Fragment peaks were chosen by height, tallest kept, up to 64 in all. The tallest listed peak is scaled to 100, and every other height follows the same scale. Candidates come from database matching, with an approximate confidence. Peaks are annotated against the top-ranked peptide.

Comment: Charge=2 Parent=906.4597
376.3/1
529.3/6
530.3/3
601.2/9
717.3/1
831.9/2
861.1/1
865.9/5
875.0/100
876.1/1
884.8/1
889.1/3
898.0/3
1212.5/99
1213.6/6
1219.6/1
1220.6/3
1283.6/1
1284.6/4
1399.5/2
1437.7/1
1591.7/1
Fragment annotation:
y1 +K(tmt): 376.3
b3 +(tmt)-AID: 529.3
b5 +TS: 717.3
b3 13C: 530.3
Candidates, best first:
1. (tmt)-AIDTSGM(ox)EEQEK(tmt) - good
Modified residues: a TMT 6/10/11-plex tag on the N-terminus, oxidation on M7 and a TMT 6/10/11-plex tag on K12; Theoretical neutral mass: 1810.9024 Da; Precursor mass error: +1.3 ppm; Intensity explained: 4%; Protein match: Protein EFR3 homolog A (EFR3A, Q14156); Residues: 734-745; Protein's organism: Homo sapiens; Observed mass: 1810.905 Da

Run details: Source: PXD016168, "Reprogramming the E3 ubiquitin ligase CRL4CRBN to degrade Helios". This sample is of Homo sapiens origin. Recorded for this sample: run type: fraction series; strain: Jurkat; material: cells; health: T-cell acute lymphoblastic leukemia cell line; time: 4 hours; tmt channels: vehicle (DMSO) x3, ALV1 1 µM, ALV2 1 µM; fraction: 6. The digesting enzyme was trypsin. Note that the data were acquired on Orbitrap Fusion Lumos with CID fragmentation. The fragment scans are low resolution (about ±0.5 m/z).